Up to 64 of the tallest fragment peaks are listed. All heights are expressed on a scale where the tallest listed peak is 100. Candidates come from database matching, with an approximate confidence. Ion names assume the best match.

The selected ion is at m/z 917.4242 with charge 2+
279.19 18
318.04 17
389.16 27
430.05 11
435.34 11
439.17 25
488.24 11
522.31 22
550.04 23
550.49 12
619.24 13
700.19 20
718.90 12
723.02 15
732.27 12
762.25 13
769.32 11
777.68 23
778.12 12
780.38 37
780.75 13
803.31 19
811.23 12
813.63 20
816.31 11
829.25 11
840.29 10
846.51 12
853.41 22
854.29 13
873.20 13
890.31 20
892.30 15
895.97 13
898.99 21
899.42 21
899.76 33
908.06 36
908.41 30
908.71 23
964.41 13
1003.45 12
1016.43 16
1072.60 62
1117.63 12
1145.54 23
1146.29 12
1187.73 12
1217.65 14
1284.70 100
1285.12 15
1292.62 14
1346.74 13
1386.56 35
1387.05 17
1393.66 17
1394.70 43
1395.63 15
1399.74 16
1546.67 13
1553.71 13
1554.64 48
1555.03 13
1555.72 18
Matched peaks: 846.51 y7 | 488.24 y8²⁺ +E | 1072.60 y9 +P | 1187.73 y10 +D | 1284.70 y11 +P | 1399.74 y12 +D | 435.34 b4 | 550.04 b5 +D | 762.25 b7 +PD | 1117.63 b10 +PEE | 1554.64 b14-H2O | 522.31 a5 | 619.24 a6 | 908.06 p-H2O²⁺
ID: YGVDDPDPEELQTLSR [very likely]
PTMs: none; Formula: C78H120N20O31; Intensity explained: 31%; Cleavages seen: 7 of 15; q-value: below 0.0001; Organism: Prymnesium parvum; Order taken from the database: Y1-D4, L11-R16

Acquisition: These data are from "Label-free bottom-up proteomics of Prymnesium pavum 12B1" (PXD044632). Organism(s): Prymnesium parvum. Sample details: strain: 12B1; material: lyophilized cell pellet; extract: tryptic peptides (urea/SDS lysate). The enzyme used for digestion was trypsin. The instrument in this experiment was Orbitrap Fusion; ions were fragmented by CID. Fragment m/z values are accurate only to about 0.5.